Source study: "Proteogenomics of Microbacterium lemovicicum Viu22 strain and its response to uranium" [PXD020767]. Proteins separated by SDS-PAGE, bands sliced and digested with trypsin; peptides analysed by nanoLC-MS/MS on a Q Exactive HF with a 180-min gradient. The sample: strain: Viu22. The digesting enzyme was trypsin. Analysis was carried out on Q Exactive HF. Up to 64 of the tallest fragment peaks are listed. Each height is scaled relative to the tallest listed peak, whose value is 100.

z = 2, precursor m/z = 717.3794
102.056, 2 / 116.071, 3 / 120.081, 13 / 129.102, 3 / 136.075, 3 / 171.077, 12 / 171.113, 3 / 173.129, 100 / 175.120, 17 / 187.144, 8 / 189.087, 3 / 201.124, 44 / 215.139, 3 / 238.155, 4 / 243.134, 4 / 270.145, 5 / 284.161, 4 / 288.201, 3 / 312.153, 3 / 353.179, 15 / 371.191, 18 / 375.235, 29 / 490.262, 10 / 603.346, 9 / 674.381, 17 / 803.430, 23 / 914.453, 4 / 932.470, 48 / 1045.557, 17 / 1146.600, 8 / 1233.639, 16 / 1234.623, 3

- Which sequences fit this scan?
  SLSTIEEALDSLR (99%)

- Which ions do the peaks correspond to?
  immonium E (102.056); int(ST-H2O) (171.077); a2 (173.129); y1 (175.120); int(TI-CO) (187.144); int(ST) (189.087); b2 (201.124); int(TI) (215.139); int(IE) (243.134); b3-H2O (270.145); y2 (288.201); b4-H2O (371.191); y3 (375.235); y4 (490.262); y5 (603.346); y6 (674.381); y7 (803.430); y8-H2O (914.453); y8 (932.470); y9 (1045.557); y10 (1146.600); y11 (1233.639)